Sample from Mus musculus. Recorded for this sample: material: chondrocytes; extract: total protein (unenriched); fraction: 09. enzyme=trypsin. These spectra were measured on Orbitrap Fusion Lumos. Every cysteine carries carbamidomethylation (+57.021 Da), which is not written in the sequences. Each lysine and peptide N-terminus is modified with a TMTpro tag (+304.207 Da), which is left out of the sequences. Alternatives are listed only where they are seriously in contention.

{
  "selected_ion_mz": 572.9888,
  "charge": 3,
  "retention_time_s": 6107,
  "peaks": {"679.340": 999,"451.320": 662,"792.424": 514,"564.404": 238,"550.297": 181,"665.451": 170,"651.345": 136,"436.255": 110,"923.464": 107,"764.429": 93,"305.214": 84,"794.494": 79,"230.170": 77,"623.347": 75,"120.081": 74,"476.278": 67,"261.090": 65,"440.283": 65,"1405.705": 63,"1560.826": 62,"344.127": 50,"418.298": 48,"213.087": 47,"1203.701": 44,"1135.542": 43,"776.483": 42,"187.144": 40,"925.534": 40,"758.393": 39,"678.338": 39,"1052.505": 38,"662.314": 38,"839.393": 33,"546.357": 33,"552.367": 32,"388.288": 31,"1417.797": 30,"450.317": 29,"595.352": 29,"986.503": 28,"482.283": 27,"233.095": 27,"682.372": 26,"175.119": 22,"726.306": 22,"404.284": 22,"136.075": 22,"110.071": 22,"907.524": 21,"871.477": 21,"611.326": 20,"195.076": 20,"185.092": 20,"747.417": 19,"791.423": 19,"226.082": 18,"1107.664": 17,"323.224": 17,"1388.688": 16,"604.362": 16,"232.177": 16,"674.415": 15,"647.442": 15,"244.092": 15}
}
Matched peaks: 451.320 (y1 +K), 564.404 (y2 +L), 665.451 (y3 +T), 794.494 (y4 +E), 925.534 (y5 +M), 436.255 (b1 +M), 550.297 (b2 +N), 679.340 (b3 +E), 792.424 (b4 +I), 923.464 (b5 +M), 1052.505 (b6 +E), 647.442 (y3-H2O), 776.483 (y4-H2O), 907.524 (y5-H2O), 662.314 (b3-NH3), 1135.542 (b7-H2O), 651.345 (a3), 764.429 (a4), 226.082 (internal-NE-H2O), 233.095 (internal-ME-CO), 244.092 (internal-NE), 261.090 (internal-ME), 305.214 (intact tag)
What it could be:
1. MNEIMETLK (99%)
Modifications: only the fixed ones | Elemental formula: C62[13C]14H131N13[15N]4O22S2 | Calculated mass: 1715.9447 Da | Precursor error: -0.1 ppm | Intensity explained: 73% | Cleavages seen: 8 of 8 | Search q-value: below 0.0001 | From protein: BRCA2 and CDKN1A-interacting protein (Bccip, Q9CWI3) | Location: 303-311 | Species: Mus musculus